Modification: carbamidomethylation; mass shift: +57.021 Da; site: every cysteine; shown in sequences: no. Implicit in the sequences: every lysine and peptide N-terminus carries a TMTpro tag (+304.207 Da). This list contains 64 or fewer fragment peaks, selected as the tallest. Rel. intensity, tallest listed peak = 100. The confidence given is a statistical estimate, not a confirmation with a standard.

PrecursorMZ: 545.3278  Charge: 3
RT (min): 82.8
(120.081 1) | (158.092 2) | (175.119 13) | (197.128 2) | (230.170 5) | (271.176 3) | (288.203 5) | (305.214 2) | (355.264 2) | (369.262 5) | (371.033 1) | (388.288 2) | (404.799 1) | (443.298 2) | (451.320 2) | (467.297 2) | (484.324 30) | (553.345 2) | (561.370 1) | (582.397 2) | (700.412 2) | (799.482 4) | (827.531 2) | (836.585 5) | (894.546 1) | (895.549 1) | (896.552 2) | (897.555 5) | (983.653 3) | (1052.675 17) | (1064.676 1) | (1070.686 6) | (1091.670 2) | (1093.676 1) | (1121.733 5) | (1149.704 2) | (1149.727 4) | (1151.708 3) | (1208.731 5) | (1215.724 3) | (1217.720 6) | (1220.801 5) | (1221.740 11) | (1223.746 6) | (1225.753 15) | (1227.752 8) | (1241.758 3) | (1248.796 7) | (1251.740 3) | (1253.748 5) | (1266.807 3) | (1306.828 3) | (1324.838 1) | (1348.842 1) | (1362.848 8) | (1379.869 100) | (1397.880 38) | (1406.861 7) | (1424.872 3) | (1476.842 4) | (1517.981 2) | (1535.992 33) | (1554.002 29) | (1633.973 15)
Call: KVFS(+79.97)PVIR
Confidence: 99%
Calculated monoisotopic mass: 1632.9614 Da
Error: +0.1 ppm
Intensity explained: 25%
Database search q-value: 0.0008
Species: Mus musculus
What each peak is:
(120.081 1) <immonium F> | (158.092 2) <y1-NH3> | (175.119 13) <y1> | (197.128 2) <unassigned> | (230.170 5) <unassigned> | (271.176 3) <y2-NH3> | (288.203 5) <y2> | (305.214 2) <intact tag> | (355.264 2) <unassigned> | (369.262 5) <b1++> | (371.033 1) <unassigned> | (388.288 2) <unassigned> | (404.799 1) <unassigned> | (443.298 2) <unassigned> | (451.320 2) <unassigned> | (467.297 2) <y4-NH3> | (484.324 30) <y4> | (553.345 2) <y5-H3PO4> | (561.370 1) <unassigned> | (582.397 2) <unassigned> | (700.412 2) <y6-H3PO4> | (799.482 4) <y7-H3PO4> | (827.531 2) <unassigned> | (836.585 5) <b2> | (894.546 1) <unassigned> | (895.549 1) <unassigned> | (896.552 2) <unassigned> | (897.555 5) <unassigned> | (983.653 3) <b3> | (1052.675 17) <b4-H3PO4> | (1064.676 1) <unassigned> | (1070.686 6) <unassigned> | (1091.670 2) <unassigned> | (1093.676 1) <unassigned> | (1121.733 5) <unassigned> | (1149.704 2) <unassigned> | (1149.727 4) <b5-H3PO4> | (1151.708 3) <unassigned> | (1208.731 5) <unassigned> | (1215.724 3) <unassigned> | (1217.720 6) <unassigned> | (1220.801 5) <unassigned> | (1221.740 11) <unassigned> | (1223.746 6) <unassigned> | (1225.753 15) <unassigned> | (1227.752 8) <unassigned> | (1241.758 3) <unassigned> | (1248.796 7) <b6-H3PO4> | (1251.740 3) <unassigned> | (1253.748 5) <unassigned> | (1266.807 3) <unassigned> | (1306.828 3) <unassigned> | (1324.838 1) <unassigned> | (1348.842 1) <unassigned> | (1362.848 8) <unassigned> | (1379.869 100) <unassigned> | (1397.880 38) <unassigned> | (1406.861 7) <unassigned> | (1424.872 3) <unassigned> | (1476.842 4) <unassigned> | (1517.981 2) <unassigned> | (1535.992 33) <unassigned> | (1554.002 29) <unassigned> | (1633.973 15) <precursor>

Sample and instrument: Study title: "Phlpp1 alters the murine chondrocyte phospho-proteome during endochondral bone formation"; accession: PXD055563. Sample species: Mus musculus. The sample: material: chondrocytes; extract: phosphopeptide enriched (Fe-NTA); fraction: 02. For digestion, trypsin was used. Mass spectrometer: Orbitrap Fusion Lumos.